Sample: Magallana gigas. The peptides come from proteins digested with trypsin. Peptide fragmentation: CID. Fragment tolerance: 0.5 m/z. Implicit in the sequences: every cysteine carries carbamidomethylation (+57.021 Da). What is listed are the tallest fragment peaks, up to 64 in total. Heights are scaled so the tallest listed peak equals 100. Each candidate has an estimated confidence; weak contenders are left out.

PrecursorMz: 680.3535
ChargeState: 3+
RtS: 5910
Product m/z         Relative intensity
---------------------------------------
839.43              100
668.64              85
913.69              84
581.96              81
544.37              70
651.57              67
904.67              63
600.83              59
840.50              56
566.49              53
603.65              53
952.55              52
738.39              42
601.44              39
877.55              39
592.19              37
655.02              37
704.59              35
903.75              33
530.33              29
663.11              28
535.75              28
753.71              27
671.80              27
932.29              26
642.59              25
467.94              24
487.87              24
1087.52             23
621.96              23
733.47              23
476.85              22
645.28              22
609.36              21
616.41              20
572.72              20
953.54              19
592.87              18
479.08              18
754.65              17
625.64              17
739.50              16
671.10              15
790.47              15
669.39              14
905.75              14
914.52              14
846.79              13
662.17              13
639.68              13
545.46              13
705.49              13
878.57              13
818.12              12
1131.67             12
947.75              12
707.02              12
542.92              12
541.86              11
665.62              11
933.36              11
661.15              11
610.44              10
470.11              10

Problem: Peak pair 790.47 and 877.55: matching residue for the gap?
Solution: The gap is 87.08, which matches serine (S), residue mass 87.03.

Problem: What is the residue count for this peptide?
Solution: 18 amino acid residues.

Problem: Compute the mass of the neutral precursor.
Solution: Computed: 2038.039 Da. Method: (m/z − 1.00728) × 3.

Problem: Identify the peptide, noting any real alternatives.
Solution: NVPHEVNSPILTEDFLSK - 99%

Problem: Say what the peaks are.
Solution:
* 609.36 = y5+
* 738.39 = y6+
* 839.43 = y7+
* 952.55 = y8+
* 581.96 = y10++
* 625.64 = y11++
* 913.69 = y16++
* 790.47 = b7+
* 877.55 = b8+
* 487.87 = b9++
* 1087.52 = b10+
* 544.37 = b10++
* 600.83 = b11++
* 651.57 = b12++
* 903.75 = b16++
* 642.59 = b12-H2O++ or y17+++
* 610.44 = y5+ 13C
* 739.50 = y6+ 13C
* 840.50 = y7+ 13C
* 878.57 = b8+ 13C
* 953.54 = y8+ 13C